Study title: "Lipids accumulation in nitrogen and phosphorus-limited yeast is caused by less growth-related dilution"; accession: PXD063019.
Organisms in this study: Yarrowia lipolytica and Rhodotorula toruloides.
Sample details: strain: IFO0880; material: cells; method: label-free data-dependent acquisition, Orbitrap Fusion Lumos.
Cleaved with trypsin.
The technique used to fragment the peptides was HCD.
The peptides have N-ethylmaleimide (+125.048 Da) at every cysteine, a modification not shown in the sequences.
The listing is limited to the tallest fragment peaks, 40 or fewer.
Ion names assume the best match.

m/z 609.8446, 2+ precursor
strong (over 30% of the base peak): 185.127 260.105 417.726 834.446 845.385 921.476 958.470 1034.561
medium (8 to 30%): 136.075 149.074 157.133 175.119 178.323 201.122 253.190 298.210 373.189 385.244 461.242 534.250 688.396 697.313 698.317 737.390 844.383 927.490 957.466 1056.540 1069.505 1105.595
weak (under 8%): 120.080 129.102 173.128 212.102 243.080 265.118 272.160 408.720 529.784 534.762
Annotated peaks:
| m/z | ion |
|---|---|
| 175.119 | y1 +R |
| 737.390 | y6 |
| 834.446 | y7 +P |
| 417.726 | y7(2+) |
| 921.476 | y8 +S |
| 461.242 | y8(2+) |
| 1034.561 | y9 +I |
| 1105.595 | y10 +A |
| 185.127 | b2 +IA |
| 298.210 | b3 +I |
| 385.244 | b4 +S |
| 408.720 | y7-18(2+) |
| 157.133 | a2 |
| 173.128 | int IS-28 |
| 201.122 | int IS |
| 212.102 | int PN |
| 272.160 | int AIS |
| 136.075 | immonium Y |
Top hit: IAISPNTAIYR
ID confidence: near certain, 99%
PTMs: none
Monoisotopic mass: 1217.6768 Da
Looks chimeric with: MQLFYNDTGK, charge 2, m/z 608.79; its peaks: b2 260.105, b3 373.189, y5 534.250, y6 697.313, y7 844.383, y8 957.466